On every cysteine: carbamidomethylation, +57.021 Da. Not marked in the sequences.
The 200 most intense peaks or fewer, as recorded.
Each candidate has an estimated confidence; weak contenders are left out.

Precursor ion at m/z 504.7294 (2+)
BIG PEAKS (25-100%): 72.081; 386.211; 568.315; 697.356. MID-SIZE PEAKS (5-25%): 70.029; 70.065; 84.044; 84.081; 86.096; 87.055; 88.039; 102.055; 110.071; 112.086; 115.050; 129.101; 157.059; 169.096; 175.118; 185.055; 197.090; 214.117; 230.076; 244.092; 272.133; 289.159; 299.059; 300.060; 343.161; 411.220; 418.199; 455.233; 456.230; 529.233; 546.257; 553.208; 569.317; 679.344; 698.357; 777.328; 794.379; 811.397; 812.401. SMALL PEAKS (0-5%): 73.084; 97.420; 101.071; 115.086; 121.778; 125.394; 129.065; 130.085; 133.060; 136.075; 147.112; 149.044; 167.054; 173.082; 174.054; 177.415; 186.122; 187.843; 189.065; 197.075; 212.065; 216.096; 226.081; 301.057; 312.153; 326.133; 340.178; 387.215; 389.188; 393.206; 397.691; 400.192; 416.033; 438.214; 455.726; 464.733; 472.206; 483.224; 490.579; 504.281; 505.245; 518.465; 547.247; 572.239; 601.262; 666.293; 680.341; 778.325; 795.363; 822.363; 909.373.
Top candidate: VNEIS(ph)PNR - 0.99
Modifications: phosphorylation on S5
Precursor mass error: +0.5 ppm
Intensity explained: 62%
Neutral mass: 1007.444 Da
Order not shown by the fragments: none
Peaks accounted for:
- 70.065: imm. P
- 72.081: imm. V
- 73.084: imm. V iso1
- 84.044: imm. E-H2O
- 86.096: imm. L/I
- 87.055: imm. N
- 102.055: imm. E
- 112.086: imm. R-NH3
- 175.118: y1
- 186.122: a2
- 197.090: b2-NH3
- 214.117: b2
- 216.096: internal NE-CO
- 226.081: internal NE-H2O
- 244.092: internal NE
- 272.133: y2-NH3
- 289.159: y2
- 326.133: b3-NH3
- 343.161: b3
- 386.211: y3
- 387.215: y3 iso1
- 455.233: y4-H3PO4
- 456.230: y4-H3PO4 iso1
- 553.208: y4
- 568.315: y5-H3PO4
- 569.317: y5-H3PO4 iso1
- 666.293: y5
- 697.356: y6-H3PO4
- 698.357: y6-H3PO4 iso1
- 777.328: y6-H2O
- 778.325: y6-H2O iso1
- 811.397: y7-H3PO4
- 812.401: y7-H3PO4 iso1
- 909.373: y7

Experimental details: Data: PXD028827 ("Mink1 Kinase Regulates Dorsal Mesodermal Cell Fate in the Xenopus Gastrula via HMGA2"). Species: Xenopus tropicalis. Sample conditions: material: whole embryo lysate, soluble fraction; genotype: wild type; treatment: uninjected control; time: stage 10. Mass spectrometer used: LTQ Orbitrap Elite.